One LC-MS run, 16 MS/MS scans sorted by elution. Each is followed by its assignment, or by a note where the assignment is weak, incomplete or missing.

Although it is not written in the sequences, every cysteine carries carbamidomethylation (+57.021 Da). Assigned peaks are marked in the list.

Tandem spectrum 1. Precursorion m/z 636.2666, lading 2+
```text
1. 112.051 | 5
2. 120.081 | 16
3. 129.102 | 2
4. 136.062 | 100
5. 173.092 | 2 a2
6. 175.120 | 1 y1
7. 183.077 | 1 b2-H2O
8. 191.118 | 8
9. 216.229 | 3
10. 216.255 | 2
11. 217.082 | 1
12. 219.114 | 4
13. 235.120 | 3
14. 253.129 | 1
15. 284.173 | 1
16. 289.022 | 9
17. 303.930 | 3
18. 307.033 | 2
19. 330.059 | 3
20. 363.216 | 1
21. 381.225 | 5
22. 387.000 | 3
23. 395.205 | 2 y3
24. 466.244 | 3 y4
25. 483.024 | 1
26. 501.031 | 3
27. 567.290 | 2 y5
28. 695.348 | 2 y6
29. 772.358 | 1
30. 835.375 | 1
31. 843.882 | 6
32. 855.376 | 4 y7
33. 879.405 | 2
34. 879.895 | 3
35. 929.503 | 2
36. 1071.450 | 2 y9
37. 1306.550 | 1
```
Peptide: EASECQTAGYR, probability 0.90
Calculated monoisotopic mass: 1270.5248 Da
Intensity explained: 9%
Order taken from the database: E1-A2, S3-E4, G9-Y10

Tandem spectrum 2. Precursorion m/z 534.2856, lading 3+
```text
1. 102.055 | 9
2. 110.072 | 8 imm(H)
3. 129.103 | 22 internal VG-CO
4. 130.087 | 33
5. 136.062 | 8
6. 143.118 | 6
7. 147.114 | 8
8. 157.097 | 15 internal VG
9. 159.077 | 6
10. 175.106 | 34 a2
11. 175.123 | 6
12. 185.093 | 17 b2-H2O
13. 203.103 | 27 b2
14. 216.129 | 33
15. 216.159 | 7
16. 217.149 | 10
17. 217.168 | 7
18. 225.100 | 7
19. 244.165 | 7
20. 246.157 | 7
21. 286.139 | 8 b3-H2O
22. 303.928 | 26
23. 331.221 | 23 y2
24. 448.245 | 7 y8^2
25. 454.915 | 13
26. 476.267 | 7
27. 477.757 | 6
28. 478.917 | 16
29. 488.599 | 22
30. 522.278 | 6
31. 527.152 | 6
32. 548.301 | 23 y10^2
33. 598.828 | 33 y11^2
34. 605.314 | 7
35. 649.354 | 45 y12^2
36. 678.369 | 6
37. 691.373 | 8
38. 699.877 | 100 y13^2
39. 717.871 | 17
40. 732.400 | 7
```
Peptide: TTTTTTVVGGHVDRR, probability 0.90
Calculated monoisotopic mass: 1599.8329 Da
Intensity explained: 55%
Order taken from the database: T6-V7, V8-D13

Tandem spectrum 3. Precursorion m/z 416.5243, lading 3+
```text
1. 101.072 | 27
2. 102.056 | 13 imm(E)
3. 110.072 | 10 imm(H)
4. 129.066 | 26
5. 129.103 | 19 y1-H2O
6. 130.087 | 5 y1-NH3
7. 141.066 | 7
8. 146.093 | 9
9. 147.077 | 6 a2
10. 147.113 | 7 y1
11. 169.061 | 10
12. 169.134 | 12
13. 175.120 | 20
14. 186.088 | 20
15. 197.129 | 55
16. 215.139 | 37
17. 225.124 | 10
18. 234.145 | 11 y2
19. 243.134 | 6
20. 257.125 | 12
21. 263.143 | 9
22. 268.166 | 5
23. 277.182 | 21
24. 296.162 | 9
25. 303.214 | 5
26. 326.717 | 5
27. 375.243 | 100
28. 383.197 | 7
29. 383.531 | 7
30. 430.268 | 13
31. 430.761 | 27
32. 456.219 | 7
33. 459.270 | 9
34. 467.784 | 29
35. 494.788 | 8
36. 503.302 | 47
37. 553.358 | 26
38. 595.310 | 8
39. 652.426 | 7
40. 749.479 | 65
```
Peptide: SSEMEVHVDSK, probability 0.60

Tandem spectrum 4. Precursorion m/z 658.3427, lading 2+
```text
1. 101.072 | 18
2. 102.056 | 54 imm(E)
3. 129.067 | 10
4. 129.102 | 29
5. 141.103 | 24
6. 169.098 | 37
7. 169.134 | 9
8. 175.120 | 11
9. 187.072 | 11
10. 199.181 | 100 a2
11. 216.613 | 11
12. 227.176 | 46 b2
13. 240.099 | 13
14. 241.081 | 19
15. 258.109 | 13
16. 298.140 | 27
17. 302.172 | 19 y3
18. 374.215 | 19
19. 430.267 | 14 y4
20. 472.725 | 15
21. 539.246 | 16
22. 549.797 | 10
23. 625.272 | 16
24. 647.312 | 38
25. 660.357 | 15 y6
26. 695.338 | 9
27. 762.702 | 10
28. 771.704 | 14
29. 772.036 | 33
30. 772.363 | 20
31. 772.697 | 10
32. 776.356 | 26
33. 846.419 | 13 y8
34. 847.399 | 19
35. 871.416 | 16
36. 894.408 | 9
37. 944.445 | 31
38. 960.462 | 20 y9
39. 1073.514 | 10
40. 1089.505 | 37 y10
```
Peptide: IIENGETEKPVS, probability 0.99
Calculated monoisotopic mass: 1314.6667 Da
Intensity explained: 36%
Order taken from the database: G5-E6, T7-E8, P10-S12

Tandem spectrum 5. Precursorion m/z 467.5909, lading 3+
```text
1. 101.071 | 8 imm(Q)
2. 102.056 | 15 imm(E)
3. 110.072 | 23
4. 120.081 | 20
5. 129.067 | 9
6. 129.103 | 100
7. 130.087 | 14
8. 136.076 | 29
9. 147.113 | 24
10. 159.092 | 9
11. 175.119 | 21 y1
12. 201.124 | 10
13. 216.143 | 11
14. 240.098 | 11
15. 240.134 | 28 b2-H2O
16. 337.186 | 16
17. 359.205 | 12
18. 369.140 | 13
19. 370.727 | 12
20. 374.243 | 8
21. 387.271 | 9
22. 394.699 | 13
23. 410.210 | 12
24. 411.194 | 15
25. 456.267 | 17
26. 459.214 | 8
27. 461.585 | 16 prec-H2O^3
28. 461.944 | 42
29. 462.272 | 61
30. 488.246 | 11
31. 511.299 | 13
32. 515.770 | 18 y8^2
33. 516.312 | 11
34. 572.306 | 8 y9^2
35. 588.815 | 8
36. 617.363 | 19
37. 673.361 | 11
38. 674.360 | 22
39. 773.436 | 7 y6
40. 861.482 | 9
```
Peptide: KEIQENQKDLR, probability 0.90
Calculated monoisotopic mass: 1399.7419 Da
Intensity explained: 17%
Order taken from the database: K1-E2, Q4-E5, N6-L10
Apparently also in the isolation window: QGVKKPFTEVIR [z=3] - 387.271 = y3 | 516.312 = y4 | 617.363 = y5 | 861.482 = y7

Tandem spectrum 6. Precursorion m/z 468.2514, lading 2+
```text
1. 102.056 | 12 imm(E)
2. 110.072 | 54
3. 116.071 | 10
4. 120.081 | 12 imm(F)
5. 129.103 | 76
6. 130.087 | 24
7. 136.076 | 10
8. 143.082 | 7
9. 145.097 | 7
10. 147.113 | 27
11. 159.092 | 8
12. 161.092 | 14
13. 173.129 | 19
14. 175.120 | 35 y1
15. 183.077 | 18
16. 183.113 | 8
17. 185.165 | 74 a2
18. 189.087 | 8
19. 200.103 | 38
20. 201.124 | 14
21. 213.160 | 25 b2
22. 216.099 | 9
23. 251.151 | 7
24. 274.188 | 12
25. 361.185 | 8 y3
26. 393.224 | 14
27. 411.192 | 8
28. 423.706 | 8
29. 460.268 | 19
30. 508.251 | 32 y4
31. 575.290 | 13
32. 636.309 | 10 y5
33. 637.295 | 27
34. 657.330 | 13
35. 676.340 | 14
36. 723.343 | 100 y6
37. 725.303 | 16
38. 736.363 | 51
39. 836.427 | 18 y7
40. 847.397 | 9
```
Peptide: VLSQFGER, probability 0.99
Calculated monoisotopic mass: 934.4872 Da
Intensity explained: 37%
Order taken from the database: G6-E7

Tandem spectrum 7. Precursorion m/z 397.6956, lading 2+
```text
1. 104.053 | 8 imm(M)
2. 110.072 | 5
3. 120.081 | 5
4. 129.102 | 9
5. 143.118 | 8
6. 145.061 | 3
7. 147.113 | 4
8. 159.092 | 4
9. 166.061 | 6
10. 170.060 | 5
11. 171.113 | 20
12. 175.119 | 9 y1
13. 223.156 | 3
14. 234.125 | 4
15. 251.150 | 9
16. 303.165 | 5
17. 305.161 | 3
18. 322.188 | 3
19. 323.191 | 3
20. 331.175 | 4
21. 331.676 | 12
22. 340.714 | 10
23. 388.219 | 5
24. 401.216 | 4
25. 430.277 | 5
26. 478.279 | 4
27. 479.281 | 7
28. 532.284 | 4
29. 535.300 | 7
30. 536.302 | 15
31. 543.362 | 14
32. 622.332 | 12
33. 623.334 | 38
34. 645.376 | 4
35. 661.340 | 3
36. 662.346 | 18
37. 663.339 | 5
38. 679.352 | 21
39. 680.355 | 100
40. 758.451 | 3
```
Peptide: KEMSGSR, probability 0.45; else GDSFVGGR, probability 0.20
Apparently also in the isolation window: IGSGGVFR [z=2] - 171.113 = b2 | 322.188 = y2 | 478.279 = y4 | 535.300 = y5 | 622.332 = y6 | 679.352 = y7

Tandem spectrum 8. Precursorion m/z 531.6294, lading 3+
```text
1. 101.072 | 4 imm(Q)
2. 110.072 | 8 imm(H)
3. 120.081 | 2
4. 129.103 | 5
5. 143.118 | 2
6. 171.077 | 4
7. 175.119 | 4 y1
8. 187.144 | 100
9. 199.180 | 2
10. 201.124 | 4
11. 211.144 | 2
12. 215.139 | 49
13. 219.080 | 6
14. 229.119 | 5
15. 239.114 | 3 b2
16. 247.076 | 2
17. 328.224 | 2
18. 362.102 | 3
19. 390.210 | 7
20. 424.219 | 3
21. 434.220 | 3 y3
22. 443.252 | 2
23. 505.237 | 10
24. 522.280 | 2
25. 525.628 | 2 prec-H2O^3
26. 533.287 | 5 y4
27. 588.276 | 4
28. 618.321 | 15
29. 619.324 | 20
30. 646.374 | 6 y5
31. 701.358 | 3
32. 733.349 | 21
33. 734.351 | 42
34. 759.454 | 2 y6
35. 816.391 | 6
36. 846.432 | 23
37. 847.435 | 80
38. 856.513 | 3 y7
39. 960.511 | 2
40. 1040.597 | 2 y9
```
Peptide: HTWKPSPLIVMQR, probability 0.90
Calculated monoisotopic mass: 1591.8657 Da
Intensity explained: 9%
Order taken from the database: H1-T2, W3-K4, P5-S6, M11-Q12
Apparently also in the isolation window: TLLDIDNTR [z=2] - 215.139 = b2 | 328.224 = b3 | 390.210 = y3 | 443.252 = b4 | 505.237 = y4 | 618.321 = y5 | 733.349 = y6 | 846.432 = y7

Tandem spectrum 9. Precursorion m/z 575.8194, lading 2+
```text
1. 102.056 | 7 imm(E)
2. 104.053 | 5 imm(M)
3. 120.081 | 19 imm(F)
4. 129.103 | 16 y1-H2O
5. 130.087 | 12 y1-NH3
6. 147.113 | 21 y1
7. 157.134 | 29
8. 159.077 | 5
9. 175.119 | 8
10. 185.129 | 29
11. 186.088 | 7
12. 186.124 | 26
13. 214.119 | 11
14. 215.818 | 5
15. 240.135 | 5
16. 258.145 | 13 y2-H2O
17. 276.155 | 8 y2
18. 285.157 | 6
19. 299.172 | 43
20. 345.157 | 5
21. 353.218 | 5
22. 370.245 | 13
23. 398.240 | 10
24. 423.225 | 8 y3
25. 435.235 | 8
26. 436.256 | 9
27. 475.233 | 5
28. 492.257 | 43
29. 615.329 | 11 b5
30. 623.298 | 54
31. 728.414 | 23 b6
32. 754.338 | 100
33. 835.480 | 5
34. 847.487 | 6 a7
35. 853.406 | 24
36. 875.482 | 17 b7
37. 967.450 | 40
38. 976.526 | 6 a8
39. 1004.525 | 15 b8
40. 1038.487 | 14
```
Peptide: MRDVILFEK, probability 0.99
Calculated monoisotopic mass: 1149.6216 Da
Intensity explained: 27%
Order taken from the database: M1-I5
Apparently also in the isolation window: LANVMMGPYR [z=2] - 175.119 = y1 | 185.129 = b2 | 299.172 = b3 | 398.240 = b4 | 435.235 = y3 | 492.257 = y4 | 623.298 = y5 | 754.338 = y6 | 853.406 = y7 | 967.450 = y8 | 1038.487 = y9

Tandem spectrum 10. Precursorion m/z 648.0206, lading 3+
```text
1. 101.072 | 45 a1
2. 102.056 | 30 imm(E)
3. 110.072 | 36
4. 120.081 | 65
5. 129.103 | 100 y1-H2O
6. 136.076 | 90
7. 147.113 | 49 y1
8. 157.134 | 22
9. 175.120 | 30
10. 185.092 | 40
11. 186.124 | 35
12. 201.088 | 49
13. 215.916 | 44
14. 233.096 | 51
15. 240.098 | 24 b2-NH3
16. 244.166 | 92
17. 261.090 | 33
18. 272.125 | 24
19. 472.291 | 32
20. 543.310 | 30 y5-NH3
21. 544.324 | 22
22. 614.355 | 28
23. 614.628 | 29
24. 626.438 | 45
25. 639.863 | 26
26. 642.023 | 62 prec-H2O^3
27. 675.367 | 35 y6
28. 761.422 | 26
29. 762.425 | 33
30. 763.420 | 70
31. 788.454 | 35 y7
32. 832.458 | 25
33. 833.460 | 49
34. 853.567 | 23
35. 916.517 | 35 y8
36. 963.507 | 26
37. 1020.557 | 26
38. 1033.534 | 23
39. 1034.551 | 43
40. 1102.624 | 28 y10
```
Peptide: QQELNKVSVQLDQLTAK, probability 0.90
Calculated monoisotopic mass: 1941.0531 Da
Intensity explained: 29%
Order taken from the database: Q1-V7, S8-V9, D12-A16

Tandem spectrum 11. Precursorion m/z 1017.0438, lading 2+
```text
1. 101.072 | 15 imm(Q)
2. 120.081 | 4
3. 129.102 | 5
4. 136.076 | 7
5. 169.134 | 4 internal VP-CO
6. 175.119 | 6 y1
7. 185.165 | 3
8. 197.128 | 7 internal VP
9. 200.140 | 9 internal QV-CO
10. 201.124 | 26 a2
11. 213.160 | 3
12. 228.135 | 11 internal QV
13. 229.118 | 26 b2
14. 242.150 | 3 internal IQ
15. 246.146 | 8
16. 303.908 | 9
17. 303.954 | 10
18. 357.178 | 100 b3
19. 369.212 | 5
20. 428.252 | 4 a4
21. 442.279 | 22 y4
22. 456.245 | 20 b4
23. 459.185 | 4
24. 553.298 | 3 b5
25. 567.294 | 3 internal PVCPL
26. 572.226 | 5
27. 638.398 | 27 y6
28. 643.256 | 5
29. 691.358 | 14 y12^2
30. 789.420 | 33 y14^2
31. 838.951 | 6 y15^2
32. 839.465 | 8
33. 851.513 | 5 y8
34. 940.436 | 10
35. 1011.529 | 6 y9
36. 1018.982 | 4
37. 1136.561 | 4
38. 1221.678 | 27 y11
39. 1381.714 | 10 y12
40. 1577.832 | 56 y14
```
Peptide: DIQVPVCPLCNVPVPVAR, probability 0.99
Calculated monoisotopic mass: 2032.0598 Da
Intensity explained: 82%
Order taken from the database: D1-I2, P8-L9, N11-V12, P13-V14, P15-A17

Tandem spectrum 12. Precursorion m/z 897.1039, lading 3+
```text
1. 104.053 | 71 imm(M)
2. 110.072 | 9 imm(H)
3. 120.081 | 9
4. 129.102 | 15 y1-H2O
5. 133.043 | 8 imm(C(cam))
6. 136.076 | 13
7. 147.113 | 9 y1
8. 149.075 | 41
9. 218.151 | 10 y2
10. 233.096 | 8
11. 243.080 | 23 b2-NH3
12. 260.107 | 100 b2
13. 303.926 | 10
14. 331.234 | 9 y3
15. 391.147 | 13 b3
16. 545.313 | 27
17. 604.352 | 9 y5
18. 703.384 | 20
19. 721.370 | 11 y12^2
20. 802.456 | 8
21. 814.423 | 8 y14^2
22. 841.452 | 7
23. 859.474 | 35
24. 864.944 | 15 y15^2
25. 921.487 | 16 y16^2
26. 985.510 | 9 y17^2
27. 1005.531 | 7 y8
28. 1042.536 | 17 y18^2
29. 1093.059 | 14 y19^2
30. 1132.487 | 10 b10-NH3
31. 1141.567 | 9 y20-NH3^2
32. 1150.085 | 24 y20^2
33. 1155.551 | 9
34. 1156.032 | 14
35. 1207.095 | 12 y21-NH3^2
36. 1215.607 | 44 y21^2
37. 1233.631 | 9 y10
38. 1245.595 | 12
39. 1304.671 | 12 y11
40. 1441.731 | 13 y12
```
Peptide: MQMNTNQLTSVHADLCQLCLLAK, probability 0.99
Calculated monoisotopic mass: 2688.2856 Da
Intensity explained: 70%
Order taken from the database: M1-Q2, S10-V11, D14-L15, C16-L18, C19-L20

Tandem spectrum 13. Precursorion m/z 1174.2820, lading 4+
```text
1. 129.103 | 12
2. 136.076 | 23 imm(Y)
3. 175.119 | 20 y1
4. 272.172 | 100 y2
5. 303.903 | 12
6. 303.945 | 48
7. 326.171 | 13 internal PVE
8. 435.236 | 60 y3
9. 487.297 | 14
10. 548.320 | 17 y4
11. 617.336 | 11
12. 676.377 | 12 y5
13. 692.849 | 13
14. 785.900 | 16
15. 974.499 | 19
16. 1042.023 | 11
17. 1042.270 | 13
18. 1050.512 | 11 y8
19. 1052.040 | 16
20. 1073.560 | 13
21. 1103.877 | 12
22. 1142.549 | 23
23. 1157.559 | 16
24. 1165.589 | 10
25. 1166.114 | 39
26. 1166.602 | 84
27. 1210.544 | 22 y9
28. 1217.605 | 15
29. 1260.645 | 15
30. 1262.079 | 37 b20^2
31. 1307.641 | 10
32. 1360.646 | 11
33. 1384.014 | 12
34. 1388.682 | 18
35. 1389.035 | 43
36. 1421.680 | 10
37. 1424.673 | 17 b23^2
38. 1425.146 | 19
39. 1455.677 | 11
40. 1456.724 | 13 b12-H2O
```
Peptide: VFEEIQKIEDNEFHYQEQTDPVEYVENMCENMQLYPR, probability 0.90
Calculated monoisotopic mass: 4693.0723 Da
Intensity explained: 39%
Order taken from the database: V1-D20, P21-E23, Y24-M28, E30-M32

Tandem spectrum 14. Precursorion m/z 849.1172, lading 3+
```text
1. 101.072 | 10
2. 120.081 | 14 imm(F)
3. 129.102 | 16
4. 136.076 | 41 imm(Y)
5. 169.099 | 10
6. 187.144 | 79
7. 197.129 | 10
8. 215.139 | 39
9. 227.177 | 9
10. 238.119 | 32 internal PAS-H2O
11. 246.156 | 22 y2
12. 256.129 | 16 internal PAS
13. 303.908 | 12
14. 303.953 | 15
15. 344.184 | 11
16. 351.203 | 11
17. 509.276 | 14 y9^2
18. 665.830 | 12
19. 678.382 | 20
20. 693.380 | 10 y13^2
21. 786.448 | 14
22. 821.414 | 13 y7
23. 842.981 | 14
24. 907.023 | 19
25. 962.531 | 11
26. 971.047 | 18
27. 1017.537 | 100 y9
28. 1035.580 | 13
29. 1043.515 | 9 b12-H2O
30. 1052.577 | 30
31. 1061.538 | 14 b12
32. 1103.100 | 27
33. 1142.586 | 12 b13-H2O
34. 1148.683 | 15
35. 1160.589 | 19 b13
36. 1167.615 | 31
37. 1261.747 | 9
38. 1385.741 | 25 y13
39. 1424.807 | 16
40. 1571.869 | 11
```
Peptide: VTASGPGLSAYGVPASLPVEFAIDAR, probability 0.60

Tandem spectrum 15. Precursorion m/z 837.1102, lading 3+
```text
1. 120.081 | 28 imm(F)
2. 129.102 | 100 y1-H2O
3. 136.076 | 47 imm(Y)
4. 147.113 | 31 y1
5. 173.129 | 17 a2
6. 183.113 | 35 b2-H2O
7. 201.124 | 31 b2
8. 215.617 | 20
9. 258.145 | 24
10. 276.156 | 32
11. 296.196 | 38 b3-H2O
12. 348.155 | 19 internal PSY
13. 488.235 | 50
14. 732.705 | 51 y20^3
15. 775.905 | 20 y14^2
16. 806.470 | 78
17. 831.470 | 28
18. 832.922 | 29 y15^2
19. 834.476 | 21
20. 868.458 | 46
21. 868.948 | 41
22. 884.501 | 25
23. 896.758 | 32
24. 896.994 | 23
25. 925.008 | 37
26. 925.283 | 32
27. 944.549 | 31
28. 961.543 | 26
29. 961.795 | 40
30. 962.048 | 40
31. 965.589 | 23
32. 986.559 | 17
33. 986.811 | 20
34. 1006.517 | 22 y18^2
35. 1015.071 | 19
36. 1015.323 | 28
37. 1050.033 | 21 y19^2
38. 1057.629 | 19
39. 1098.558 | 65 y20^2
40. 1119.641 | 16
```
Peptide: VTLPSYLANGGDGFQMIKDELLK, probability 0.90
Calculated monoisotopic mass: 2508.2934 Da
Intensity explained: 42%
Order taken from the database: V1-T2, Y6-A8, G10-L22

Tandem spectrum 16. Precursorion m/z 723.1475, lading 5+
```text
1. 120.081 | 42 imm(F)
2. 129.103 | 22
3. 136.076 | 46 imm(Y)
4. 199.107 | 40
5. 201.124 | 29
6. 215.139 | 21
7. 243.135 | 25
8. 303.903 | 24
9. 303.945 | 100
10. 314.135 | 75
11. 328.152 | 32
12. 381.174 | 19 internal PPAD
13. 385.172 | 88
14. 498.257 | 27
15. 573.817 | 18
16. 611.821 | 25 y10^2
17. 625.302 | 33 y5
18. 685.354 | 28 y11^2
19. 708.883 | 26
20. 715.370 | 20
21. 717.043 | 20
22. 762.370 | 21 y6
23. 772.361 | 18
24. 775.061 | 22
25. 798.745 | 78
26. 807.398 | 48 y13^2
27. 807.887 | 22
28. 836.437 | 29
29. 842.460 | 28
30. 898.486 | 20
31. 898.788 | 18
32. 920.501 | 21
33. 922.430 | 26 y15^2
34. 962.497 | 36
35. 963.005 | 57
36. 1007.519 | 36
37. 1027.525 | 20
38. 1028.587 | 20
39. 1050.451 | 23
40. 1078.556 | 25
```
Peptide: DRWYQADNPPADLLLTEDEFLSFLHPEHSR, probability 0.60

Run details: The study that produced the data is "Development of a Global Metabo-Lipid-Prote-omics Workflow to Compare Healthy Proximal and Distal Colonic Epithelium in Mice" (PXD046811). The analysed material came from Mus musculus. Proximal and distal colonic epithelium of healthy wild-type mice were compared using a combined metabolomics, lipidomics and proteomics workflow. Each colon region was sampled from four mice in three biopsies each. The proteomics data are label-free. The sample: genotype: wild type; health: healthy. Cleavage enzyme: trypsin. Which instrument and fragmentation? Q Exactive HF-X and HCD.